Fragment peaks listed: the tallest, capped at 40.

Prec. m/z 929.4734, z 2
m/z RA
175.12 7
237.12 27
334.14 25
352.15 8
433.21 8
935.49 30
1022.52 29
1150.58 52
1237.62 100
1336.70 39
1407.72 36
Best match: TYSVAVSGASGYAGGEILR
How sure: strong, 90%
Calculated monoisotopic mass: 1856.9268 Da | Backbone bonds with an ion: 8 of 18 | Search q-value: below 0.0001 | Measured neutral mass: 1856.932 Da
Annotated peaks: 175.12 y1 | 237.12 a2 | 334.14 b3-H2O | 352.15 b3 | 433.21 b4-H2O | 935.49 y9 | 1022.52 y10 | 1150.58 y12 | 1237.62 y13 | 1336.70 y14 | 1407.72 y15

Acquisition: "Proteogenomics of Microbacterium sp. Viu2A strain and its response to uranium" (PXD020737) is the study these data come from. Sample from Microbacterium sp. Shotgun proteomics of the bacterium Microbacterium sp. Viu2A exposed to 10 µM uranyl nitrate versus an unexposed control. Cells were sampled 30 min, 4 h and 24 h after exposure, and proteins were identified against a database derived from the strain's complete genome. Recorded for this sample: strain: Viu2A. Enzymatic digestion was performed using trypsin. These spectra were measured on Q Exactive HF.